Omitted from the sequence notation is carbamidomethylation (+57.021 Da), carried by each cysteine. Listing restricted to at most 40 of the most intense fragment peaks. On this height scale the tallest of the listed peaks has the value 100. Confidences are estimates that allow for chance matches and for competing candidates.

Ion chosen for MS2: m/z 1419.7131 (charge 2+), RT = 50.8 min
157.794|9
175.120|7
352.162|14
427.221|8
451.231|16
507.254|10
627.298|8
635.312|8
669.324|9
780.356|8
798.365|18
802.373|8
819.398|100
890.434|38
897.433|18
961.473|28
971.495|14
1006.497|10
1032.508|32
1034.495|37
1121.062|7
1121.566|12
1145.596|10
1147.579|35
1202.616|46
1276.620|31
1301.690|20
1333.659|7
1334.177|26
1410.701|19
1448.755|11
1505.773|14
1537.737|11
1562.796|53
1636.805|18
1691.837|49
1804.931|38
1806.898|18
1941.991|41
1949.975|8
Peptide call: GNPTVEAEVHLEGGFVGLAAAPSGASTGSR
Certainty: 0.99
Mods: none
Molecular formula: C121H192N36O43
Calculated monoisotopic mass: 2837.3944 Da
Precursor mass error: +6.1 ppm
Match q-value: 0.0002
Order not shown by the fragments: G1-N2, P3-E6, P22-S23, G24-A25, S26-S29
Peak labels:
| m/z | ion |
|---|---|
| 175.120 | y1 +R |
| 507.254 | y5 |
| 635.312 | y7 +GA |
| 819.398 | y9 +PS |
| 890.434 | y10 +A |
| 961.473 | y11 +A |
| 1032.508 | y12 +A |
| 1145.596 | y13 +L |
| 1202.616 | y14 +G |
| 1301.690 | y15 +V |
| 1448.755 | y16 +F |
| 1505.773 | y17 +G |
| 1562.796 | y18 +G |
| 1691.837 | y19 +E |
| 1804.931 | y20 +L |
| 1941.991 | y21 +H |
| 971.495 | y21^2+ |
| 1121.062 | y24^2+ +AEV |
| 1334.177 | y28^2+ |
| 669.324 | b7 |
| 798.365 | b8 +E |
| 897.433 | b9 +V |
| 1034.495 | b10 +H |
| 1147.579 | b11 +L |
| 1276.620 | b12 +E |
| 1537.737 | b15 +GGF |
| 1636.805 | b16 +V |
| 1806.898 | b18 +GL |
| 802.373 | y9-17 |
| 352.162 | b4-18 |
| 451.231 | b5-18 |
| 780.356 | b8-18 |
| 1006.497 | a10 |
| 1410.701 | precursor-18^2+ |
| 427.221 | internal PTVE |
| 627.298 | internal PTVEAE |
| 1121.566 | y24^2+ isotope |

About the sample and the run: The digest was prepared with trypsin. MS/MS on Orbitrap Fusion Lumos, fragmentation by HCD.